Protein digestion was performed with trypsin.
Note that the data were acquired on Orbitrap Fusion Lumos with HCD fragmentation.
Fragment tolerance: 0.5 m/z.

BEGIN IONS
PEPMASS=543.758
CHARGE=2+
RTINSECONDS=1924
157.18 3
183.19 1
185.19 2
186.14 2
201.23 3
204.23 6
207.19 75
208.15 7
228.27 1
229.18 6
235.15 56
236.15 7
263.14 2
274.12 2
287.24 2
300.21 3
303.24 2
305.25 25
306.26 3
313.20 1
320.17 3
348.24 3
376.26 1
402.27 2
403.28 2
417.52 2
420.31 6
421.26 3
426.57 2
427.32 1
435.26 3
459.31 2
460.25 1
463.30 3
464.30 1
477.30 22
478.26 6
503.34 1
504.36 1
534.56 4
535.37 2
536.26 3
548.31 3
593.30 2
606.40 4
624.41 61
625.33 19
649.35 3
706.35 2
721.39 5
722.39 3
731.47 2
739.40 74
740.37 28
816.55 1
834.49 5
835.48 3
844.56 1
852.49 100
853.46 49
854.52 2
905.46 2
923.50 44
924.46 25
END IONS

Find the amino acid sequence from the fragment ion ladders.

The precursor has m/z 543.758 and charge 2+, which gives a neutral mass of 1085.501 Da.

y series read C-terminus first; origin at water plus a proton (19.018):
y2 204.23: +185.21 = maybe A + N, or G + K/Q; order not shown
y3 305.25: +101.02 = T
y4 420.31: +115.06 = D
y5 477.30: +56.99 = G
y6 624.41: +147.11 = F
y7 739.40: +114.99 = D
y8 852.49: +113.09 = L/I
y9 923.50: +71.01 = A
How far from the last y ion to MH+? 163.01 = Y

b ladder from the N-terminus, baseline proton = 1.007:
b2 235.15: +234.14 = maybe A + Y, or F + S, or H + P, or M(+15.99) + S; order not shown
b3 348.24: +113.09 = L/I
b4 463.30: +115.06 = D

From these steps alone: YALDFGDT(185.21 Da). L stands for leucine or isoleucine, which have the same mass.

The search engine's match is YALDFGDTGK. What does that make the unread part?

The gap of 185.21 is GK, calculated 185.116.
Whole peptide: calculated 1085.503 Da, measured 1085.501.

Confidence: very strong
Assigned peaks:
204.23 y2
207.19 a2
235.15 b2
305.25 y3
348.24 b3
420.31 y4
435.26 a4
463.30 b4
464.30 b4 isotope
477.30 y5
478.26 y5 isotope
606.40 y6-H2O
624.41 y6
625.33 y6 isotope
649.35 b6-H2O
721.39 y7-H2O
739.40 y7
740.37 y7 isotope
834.49 y8-H2O
852.49 y8
853.46 y8 isotope
905.46 y9-H2O
923.50 y9
924.46 y9 isotope